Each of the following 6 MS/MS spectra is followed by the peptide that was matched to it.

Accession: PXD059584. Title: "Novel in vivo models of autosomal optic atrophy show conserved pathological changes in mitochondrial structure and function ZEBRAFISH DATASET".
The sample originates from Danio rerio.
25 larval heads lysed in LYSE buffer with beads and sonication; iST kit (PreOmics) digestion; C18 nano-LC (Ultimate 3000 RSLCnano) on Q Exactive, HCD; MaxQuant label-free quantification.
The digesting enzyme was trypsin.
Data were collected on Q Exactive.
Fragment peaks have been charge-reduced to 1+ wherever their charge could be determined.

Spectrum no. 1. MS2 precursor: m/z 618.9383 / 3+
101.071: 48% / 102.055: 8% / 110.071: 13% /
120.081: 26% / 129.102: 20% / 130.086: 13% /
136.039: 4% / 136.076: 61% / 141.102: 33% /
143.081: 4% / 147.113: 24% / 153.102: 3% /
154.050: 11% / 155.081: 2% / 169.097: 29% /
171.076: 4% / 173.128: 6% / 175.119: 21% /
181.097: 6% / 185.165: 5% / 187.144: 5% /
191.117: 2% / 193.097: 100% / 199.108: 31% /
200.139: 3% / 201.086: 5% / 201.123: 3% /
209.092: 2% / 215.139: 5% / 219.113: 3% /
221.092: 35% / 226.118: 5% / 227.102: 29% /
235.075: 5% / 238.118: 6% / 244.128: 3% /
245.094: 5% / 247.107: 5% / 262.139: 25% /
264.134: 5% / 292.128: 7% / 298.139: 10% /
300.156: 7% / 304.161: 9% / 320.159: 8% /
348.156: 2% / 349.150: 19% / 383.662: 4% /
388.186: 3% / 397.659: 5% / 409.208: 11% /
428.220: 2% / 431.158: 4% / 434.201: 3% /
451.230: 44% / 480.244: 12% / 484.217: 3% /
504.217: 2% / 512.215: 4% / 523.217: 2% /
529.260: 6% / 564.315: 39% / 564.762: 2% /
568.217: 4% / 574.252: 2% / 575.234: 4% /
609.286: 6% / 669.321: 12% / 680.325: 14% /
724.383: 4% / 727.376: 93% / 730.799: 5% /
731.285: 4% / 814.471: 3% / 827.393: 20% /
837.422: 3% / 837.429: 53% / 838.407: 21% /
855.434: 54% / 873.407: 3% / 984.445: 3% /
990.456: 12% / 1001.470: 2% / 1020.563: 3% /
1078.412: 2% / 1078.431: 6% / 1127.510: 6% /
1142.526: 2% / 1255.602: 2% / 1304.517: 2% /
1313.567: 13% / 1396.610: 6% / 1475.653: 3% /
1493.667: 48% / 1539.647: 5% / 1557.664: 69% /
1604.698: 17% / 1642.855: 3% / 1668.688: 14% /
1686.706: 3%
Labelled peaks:
147.11,y1 +K
262.14,y2 +D
409.21,y3 +F
480.24,y4 +A
609.29,y5 +E
680.33,y6 +A
827.39,y7 +F
990.46,y8 +Y
1127.51,y9 +H
1313.57,y11 +GE
1557.66,y13 +PM(ox)
1686.71,y14 +E
169.10,b2 +AP
298.14,b3 +E
129.10,y1-H2O
130.09,y1-NH3
244.13,y2-H2O
1396.61,y12-CH4SO
1493.67,y13-CH4SO
1539.65,y13-H2O
1668.69,y14-H2O
141.10,a2
348.16,internal FAE
431.16,internal EPM(ox)G
568.22,internal PM(ox)GEH
731.29,internal PM(ox)GEHY
102.06,Imm-E
110.07,Imm-H
120.08,Imm-F
136.08,Imm-Y
Proposed sequence: APEPM(ox)GEHYFAEAFDK
ID confidence: secure
Intensity explained: 38% | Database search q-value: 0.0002 | Observed mass: 1853.793 Da

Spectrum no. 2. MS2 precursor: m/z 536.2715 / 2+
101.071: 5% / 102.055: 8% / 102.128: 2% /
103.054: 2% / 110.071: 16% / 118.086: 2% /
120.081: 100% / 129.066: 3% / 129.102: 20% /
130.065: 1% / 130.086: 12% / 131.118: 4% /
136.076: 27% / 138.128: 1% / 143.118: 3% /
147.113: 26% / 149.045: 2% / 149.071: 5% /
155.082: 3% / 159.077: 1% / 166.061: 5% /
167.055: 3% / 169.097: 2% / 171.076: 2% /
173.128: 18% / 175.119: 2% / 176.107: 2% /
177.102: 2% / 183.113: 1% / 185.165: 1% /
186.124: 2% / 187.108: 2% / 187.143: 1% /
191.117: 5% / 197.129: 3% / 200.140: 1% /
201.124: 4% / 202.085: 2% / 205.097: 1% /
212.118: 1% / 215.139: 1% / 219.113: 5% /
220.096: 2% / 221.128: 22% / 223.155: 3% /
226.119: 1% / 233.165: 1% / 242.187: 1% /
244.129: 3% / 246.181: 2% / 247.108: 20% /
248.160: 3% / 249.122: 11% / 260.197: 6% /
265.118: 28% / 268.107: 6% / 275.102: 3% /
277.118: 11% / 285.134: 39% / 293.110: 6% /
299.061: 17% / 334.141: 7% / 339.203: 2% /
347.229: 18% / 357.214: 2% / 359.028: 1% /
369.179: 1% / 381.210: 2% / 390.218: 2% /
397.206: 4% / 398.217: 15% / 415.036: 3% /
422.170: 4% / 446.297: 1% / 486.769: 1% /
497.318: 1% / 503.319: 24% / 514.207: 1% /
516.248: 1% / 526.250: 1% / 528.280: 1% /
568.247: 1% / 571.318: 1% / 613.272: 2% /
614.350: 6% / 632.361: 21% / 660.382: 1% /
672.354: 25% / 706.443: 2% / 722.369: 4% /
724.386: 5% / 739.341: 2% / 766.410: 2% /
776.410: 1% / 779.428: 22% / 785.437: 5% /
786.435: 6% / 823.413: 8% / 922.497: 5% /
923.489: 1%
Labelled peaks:
147.11,y1 +K
260.20,y2 +I
347.23,y3 +S
446.30,y4 +V
503.32,y5 +G
632.36,y6 +E
779.43,y7 +F
390.22,y7²⁺
293.11,b2 +EY
129.10,y1-H2O
130.09,y1-NH3
242.19,y2-H2O
215.14,y4-NH3²⁺
614.35,y6-H2O
381.21,y7-H2O²⁺
275.10,b2-H2O
422.17,b3-H2O
102.06,a1
265.12,a2
169.10,internal VS-H2O
173.13,internal SI-CO
183.11,internal SI-H2O
187.11,internal VS
201.12,internal SI
226.12,internal GVS-H2O
244.13,internal GVS
249.12,internal FE-CO
277.12,internal FE
334.14,internal FEG
357.21,internal GVSI
120.08,Imm-F
136.08,Imm-Y
Proposed sequence: EYFEGVSIK
ID confidence: secure
Intensity explained: 56% | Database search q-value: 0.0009 | Observed mass: 1070.528 Da

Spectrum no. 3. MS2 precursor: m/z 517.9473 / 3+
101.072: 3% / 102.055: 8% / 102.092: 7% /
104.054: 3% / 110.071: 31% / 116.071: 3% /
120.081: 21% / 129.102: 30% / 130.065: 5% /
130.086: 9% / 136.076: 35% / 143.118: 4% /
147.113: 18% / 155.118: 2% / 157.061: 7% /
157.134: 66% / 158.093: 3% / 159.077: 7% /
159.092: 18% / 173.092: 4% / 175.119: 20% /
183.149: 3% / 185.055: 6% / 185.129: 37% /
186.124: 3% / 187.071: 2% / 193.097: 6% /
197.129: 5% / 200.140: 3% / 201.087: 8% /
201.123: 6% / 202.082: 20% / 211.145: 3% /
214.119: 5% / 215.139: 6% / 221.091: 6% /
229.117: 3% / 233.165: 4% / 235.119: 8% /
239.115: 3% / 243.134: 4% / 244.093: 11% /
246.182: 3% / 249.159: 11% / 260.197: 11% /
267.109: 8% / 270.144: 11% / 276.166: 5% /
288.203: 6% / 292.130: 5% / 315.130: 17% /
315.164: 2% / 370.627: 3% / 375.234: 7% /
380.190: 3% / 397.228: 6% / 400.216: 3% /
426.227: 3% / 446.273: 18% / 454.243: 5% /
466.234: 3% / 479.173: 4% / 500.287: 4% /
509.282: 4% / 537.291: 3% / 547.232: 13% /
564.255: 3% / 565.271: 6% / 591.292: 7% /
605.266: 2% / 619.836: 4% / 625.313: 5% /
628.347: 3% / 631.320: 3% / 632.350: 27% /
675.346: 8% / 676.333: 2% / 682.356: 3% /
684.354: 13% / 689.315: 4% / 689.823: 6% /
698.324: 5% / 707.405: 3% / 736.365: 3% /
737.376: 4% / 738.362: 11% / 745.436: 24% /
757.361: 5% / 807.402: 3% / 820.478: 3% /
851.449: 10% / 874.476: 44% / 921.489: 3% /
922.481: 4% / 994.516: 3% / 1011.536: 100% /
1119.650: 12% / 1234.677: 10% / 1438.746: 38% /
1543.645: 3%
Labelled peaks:
175.12,y1 +R
276.17,y2 +T
375.23,y3 +V
446.27,y4 +A
632.35,y5 +W
745.44,y6 +L
874.48,y7 +E
1011.54,y8 +H
619.84,y10²⁺ +NI
684.35,y11²⁺ +E
1438.75,y12 +A
185.13,b2 +LA
807.40,b7
158.09,y1-NH3
994.52,y8-NH3
675.35,y11-H2O²⁺
157.13,a2
173.09,internal AE-CO
201.09,internal AE
201.12,internal VT
215.14,internal EL-CO
239.12,internal HE-CO
243.13,internal EL
244.09,internal EN
267.11,internal HE
315.13,internal AEN
380.19,internal IHE
102.06,Imm-E
110.07,Imm-H
159.09,Imm-W
Proposed sequence: LAENIHELWAVTR
ID confidence: secure
Intensity explained: 55% | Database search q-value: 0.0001 | Observed mass: 1550.820 Da

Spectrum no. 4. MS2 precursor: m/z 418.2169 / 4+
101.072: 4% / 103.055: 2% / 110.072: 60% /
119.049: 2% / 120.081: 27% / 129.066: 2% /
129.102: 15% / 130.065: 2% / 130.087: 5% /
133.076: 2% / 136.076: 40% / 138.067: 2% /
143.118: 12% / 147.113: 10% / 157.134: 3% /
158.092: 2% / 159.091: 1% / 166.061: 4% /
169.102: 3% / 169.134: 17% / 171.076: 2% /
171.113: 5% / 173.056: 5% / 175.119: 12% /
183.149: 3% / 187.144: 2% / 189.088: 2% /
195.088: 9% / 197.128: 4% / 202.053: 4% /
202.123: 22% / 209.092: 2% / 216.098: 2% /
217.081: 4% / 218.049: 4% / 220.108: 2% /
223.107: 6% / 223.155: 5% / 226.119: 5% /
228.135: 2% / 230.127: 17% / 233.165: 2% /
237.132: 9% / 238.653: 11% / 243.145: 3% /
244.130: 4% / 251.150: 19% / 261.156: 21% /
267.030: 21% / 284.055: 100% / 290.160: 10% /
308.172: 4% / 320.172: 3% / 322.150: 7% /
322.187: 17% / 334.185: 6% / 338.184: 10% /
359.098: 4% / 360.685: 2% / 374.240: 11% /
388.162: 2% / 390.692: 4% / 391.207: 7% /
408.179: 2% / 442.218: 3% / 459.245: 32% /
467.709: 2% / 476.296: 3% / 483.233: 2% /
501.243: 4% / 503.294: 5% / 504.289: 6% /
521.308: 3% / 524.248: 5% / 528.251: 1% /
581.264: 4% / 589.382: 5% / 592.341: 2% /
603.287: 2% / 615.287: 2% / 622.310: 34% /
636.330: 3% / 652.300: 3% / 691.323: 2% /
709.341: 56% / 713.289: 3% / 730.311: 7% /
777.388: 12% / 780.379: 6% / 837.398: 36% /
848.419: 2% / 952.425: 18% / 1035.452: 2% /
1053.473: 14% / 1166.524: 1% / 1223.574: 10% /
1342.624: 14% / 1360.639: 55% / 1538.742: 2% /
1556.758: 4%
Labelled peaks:
175.12,y1 +R
322.19,y2 +F
459.25,y3 +H
230.13,y3²⁺
622.31,y4 +Y
709.34,y5 +S
780.38,y6 +A
390.69,y6²⁺
837.40,y7 +G
952.43,y8 +D
1053.47,y9 +T
1223.57,y11 +GL
1360.64,y12 +H
1556.76,y14 +PV
504.29,b5
158.09,y1-NH3
442.22,y3-NH3
691.32,y5-H2O
467.71,y8-H2O²⁺
603.29,y11-H2O²⁺
1342.62,y12-H2O
1538.74,y14-H2O
183.15,a2
476.30,a5
101.07,internal GA-CO
129.07,internal GA
143.12,internal GL-CO
169.13,internal PV-CO
171.11,internal GL
173.06,internal DG
189.09,internal TD-CO
195.09,internal HG
197.13,internal PV
216.10,internal GAS
217.08,internal TD
237.13,internal VH
308.17,internal HGL
334.19,internal PVH
388.16,internal SYH
391.21,internal PVHG
110.07,Imm-H
120.08,Imm-F
136.08,Imm-Y
Proposed sequence: LPVHGLTDGASYHFR
ID confidence: secure
Intensity explained: 59% | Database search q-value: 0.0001 | Observed mass: 1668.838 Da

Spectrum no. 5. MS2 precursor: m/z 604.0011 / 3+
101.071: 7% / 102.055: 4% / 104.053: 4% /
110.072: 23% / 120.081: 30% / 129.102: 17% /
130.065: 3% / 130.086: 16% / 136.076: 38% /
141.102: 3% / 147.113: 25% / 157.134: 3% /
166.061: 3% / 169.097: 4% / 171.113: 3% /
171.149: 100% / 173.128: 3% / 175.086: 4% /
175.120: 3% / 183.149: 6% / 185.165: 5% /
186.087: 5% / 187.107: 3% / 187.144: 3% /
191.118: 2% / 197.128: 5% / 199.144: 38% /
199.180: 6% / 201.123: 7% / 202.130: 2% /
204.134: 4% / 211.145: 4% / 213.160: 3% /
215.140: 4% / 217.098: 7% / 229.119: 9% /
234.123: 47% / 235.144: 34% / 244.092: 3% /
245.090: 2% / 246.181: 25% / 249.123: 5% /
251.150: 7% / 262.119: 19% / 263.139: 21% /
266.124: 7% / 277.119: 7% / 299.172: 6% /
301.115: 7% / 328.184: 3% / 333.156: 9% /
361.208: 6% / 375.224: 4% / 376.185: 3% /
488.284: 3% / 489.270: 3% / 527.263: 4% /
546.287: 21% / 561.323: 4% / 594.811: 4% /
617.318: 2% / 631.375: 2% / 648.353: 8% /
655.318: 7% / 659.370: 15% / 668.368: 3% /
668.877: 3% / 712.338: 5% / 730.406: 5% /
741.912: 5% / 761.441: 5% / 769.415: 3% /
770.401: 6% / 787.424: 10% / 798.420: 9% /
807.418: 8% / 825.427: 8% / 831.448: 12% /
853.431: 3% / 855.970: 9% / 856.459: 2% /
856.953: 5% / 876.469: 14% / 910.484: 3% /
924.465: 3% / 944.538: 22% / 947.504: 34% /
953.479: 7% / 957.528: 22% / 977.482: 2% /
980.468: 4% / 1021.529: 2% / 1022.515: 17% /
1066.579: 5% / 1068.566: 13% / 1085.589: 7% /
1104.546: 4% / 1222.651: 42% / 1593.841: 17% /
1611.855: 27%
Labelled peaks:
147.11,y1 +K
246.18,y2 +V
361.21,y3 +D
489.27,y4 +Q
546.29,y5 +G
659.37,y6 +I
787.42,y7 +Q
957.53,y9 +GI
1085.59,y10 +Q
1222.65,y11 +H
668.37,y12²⁺ +I
741.91,y13²⁺ +F
1611.86,y14 +E
855.97,y15²⁺ +V
199.14,b2 +VV
328.18,b3 +E
910.48,b8
129.10,y1-H2O
130.09,y1-NH3
769.42,y7-H2O
770.40,y7-NH3
1068.57,y10-NH3
1593.84,y14-H2O
171.15,a2
171.11,internal GI
186.09,internal QG
201.12,internal VE-CO
229.12,internal VE
244.09,internal QD
249.12,internal EF-CO
251.15,internal IH
266.12,internal HQ
277.12,internal EF
299.17,internal QGI
301.12,internal GQD
376.19,internal VEF
527.26,internal EFIH
101.07,Imm-Q
102.06,Imm-E
110.07,Imm-H
120.08,Imm-F
Proposed sequence: VVEFIHQGIQIGQDVK
ID confidence: secure
Intensity explained: 55% | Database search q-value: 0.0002 | Observed mass: 1808.981 Da

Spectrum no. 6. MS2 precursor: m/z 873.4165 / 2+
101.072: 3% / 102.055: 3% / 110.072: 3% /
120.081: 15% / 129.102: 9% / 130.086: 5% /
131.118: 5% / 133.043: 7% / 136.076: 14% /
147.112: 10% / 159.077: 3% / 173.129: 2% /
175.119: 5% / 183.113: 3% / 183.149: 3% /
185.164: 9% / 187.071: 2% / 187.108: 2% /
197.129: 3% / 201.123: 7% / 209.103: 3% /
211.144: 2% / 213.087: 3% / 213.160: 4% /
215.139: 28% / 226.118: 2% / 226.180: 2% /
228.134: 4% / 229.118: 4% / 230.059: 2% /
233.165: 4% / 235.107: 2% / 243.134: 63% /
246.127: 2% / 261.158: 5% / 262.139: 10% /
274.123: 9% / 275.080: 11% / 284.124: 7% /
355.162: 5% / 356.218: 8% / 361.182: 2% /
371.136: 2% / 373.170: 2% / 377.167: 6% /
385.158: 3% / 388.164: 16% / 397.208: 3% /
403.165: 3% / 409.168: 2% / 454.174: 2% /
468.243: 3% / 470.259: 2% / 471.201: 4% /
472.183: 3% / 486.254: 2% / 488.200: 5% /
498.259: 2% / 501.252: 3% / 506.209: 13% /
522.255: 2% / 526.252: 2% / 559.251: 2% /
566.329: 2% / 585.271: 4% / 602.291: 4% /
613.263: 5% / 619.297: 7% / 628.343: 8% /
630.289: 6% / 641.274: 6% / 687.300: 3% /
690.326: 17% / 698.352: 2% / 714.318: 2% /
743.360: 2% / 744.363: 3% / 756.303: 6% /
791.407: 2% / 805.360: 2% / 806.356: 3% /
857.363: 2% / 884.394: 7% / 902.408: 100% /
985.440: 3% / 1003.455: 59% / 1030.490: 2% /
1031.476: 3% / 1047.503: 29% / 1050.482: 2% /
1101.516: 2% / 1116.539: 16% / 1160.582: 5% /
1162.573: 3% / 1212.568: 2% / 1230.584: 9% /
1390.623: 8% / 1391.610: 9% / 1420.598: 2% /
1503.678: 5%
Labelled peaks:
147.11,y1 +K
262.14,y2 +D
377.17,y3 +D
506.21,y4 +E
619.30,y5 +L
690.33,y6 +A
805.36,y7 +D
902.41,y8 +P
1003.46,y9 +T
1116.54,y10 +L
1230.58,y11 +N
1390.62,y12 +C(cam)
1503.68,y13 +I
243.13,b2 +IE
356.22,b3 +I
630.29,b5 +C(cam)N
129.10,y1-H2O
130.09,y1-NH3
488.20,y4-H2O
884.39,y8-H2O
985.44,y9-H2O
1212.57,y11-H2O
687.30,y12-NH3²⁺
613.26,b5-NH3
215.14,a2
159.08,internal DA-CO
187.07,internal DA
213.09,internal PD
228.13,internal NL
246.13,internal IC(cam)-CO
274.12,internal IC(cam)
275.08,internal C(cam)N
284.12,internal PDA
388.16,internal IC(cam)N
397.21,internal PDAL
403.17,internal EIC(cam)
501.25,internal IC(cam)NL
526.25,internal PDALE
641.27,internal PDALED
102.06,Imm-E
133.04,Imm-C(cam)
Proposed sequence: IEIC(cam)NLTPDALEDDK
ID confidence: secure
Intensity explained: 67% | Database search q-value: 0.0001 | Observed mass: 1744.818 Da